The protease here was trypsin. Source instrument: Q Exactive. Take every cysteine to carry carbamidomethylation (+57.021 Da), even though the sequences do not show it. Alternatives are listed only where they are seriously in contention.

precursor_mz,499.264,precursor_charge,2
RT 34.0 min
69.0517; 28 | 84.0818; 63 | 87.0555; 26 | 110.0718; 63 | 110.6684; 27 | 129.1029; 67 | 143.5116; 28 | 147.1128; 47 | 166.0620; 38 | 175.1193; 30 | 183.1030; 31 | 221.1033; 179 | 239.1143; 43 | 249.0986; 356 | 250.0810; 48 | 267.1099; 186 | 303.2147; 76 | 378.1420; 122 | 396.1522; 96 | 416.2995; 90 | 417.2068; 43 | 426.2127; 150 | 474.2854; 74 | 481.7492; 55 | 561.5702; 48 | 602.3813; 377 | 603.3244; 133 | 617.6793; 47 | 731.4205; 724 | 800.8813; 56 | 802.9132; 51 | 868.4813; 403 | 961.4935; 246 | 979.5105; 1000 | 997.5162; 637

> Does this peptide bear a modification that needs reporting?
Negative.

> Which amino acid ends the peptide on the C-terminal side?
Lysine, i.e. K.

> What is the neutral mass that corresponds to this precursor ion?
Subtract 1.00728 from the m/z and multiply the result by 2: 996.513 Da.

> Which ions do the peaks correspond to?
[(84.08, "immonium K-NH3"), (110.07, "immonium H"), (129.10, "y1-H2O"), (147.11, "y1"), (239.11, "a2"), (249.10, "b2-H2O"), (267.11, "b2"), (303.21, "y2"), (378.14, "b3-H2O"), (396.15, "b3"), (416.30, "y3"), (417.21, "b6-H2O^2+"), (426.21, "b6^2+"), (602.38, "y4"), (731.42, "y5"), (868.48, "y6")]

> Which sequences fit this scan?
{"EHEWLRK": 0.99}

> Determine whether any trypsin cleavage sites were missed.
1, located after R6.

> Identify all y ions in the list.
y1, y2, y3, y4, y5 and y6.